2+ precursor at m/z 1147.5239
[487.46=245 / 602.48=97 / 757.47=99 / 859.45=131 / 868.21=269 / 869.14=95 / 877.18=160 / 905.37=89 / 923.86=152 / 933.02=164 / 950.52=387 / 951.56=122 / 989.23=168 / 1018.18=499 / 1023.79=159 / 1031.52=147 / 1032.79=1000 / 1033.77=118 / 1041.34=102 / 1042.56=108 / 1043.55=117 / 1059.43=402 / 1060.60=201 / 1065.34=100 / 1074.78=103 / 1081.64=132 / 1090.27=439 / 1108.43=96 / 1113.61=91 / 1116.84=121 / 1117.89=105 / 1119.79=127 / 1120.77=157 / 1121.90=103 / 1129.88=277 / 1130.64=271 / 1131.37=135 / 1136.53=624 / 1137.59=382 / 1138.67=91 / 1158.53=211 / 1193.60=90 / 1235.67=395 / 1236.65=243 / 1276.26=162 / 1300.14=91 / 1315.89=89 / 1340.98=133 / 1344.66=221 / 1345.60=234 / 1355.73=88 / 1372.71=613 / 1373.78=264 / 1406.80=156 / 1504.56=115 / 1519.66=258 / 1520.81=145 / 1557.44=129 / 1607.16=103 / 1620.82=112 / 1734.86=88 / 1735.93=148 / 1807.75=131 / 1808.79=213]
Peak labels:
ion	m/z
y4	487.46
y5	602.48
y14^2	868.21
b8-NH3	905.37
y8	950.52
y8 isotope	951.56
y16^2	989.23
b17^2	1018.18
a9	1031.52
y17^2	1032.79
b9	1059.43
b9 isotope	1060.60
y18^2	1090.27
y9	1136.53
y9 isotope	1137.59
b10	1158.53
y10	1235.67
y10 isotope	1236.65
b11	1344.66
b11 isotope	1345.60
y11	1372.71
y11 isotope	1373.78
b12	1504.56
y12	1519.66
y12 isotope	1520.81
y13	1620.82
y14	1734.86
b15	1807.75
Call: DDSLENTFHVWC[+57.0215]TSDNLLK, 0.99
Elemental formula: C99H148N26O35S
Calculated mass: 2293.0321 Da
Backbone bonds with an ion: 14 of 18
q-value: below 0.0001
Order not fixed by the main ion series: L4-E5, T13-S14, N16-L17, L18-K19

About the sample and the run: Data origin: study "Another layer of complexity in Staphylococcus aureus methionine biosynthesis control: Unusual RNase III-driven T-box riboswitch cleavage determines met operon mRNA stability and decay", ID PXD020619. Species of origin: Staphylococcus aureus subsp. aureus str. Newman. Sample details: strain: Newman; material: cells; medium: chemically defined medium without methionine; treatment: methionine addition after methionine deprivation; dose: 10 mM methionine; time: 240 min after methionine addition; method: Orbitrap Elite, label-free. The enzyme used for digestion was trypsin. Method used for fragmentation: CID. Fragment m/z values are accurate only to about 0.5.